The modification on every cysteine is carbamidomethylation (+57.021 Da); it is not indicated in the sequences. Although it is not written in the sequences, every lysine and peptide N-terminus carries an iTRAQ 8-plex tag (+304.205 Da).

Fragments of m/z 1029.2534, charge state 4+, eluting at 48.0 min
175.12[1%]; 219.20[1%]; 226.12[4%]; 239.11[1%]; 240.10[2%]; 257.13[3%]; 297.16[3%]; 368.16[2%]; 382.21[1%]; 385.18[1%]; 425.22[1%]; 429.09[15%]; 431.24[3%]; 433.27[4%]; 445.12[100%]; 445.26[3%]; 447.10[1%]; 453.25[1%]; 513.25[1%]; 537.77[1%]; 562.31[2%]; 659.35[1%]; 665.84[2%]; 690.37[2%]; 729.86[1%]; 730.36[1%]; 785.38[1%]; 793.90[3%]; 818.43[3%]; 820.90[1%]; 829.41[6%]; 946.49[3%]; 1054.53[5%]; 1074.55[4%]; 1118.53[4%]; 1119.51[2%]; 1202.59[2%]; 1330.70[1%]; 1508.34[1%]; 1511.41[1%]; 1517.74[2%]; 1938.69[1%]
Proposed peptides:
1. QEQQQQQQQQAAAVAAASAPQAQSSQPQSM[+15.9949]LDQQR | 90%
PTMs: oxidation on M30 | Molecular formula: C159[13C]7H273N56[15N]O63S | Theoretical neutral mass: 4112.9837 Da | Precursor mass error: +0.2 ppm | Intensity explained: 20% | Bonds covered: 11 of 34 | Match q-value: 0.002 | Protein match: Bromodomain containing 4 (Brd4, D3ZGX8) | Position in protein: 1548-1582 | Observed mass: 4112.984 Da
Peak assignments:
175.12[1%] y1; 219.20[1%] ?; 226.12[4%] ?; 239.11[1%] ?; 240.10[2%] ?; 257.13[3%] ?; 297.16[3%] ?; 368.16[2%] ?; 382.21[1%] ?; 385.18[1%] ?; 425.22[1%] ?; 429.09[15%] ?; 431.24[3%] y3; 433.27[4%] b1; 445.12[100%] ?; 445.26[3%] ?; 447.10[1%] ?; 453.25[1%] ?; 513.25[1%] ?; 537.77[1%] ?; 562.31[2%] b2; 659.35[1%] y5; 665.84[2%] ?; 690.37[2%] b3; 729.86[1%] ?; 730.36[1%] ?; 785.38[1%] ?; 793.90[3%] ?; 818.43[3%] b4; 820.90[1%] ?; 829.41[6%] y7-CH4SO; 946.49[3%] b5; 1054.53[5%] y9-CH4SO; 1074.55[4%] b6; 1118.53[4%] y9; 1119.51[2%] ?; 1202.59[2%] b7; 1330.70[1%] ?; 1508.34[1%] ?; 1511.41[1%] ?; 1517.74[2%] ?; 1938.69[1%] ?

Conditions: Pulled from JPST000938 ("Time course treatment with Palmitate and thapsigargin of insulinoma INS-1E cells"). This one is from Rattus rattus. Sample conditions: material: INS-1E insulinoma cells; strain: INS-1E. enzyme=trypsin. The instrument was LTQ Orbitrap Velos, and the fragmentation method was HCD.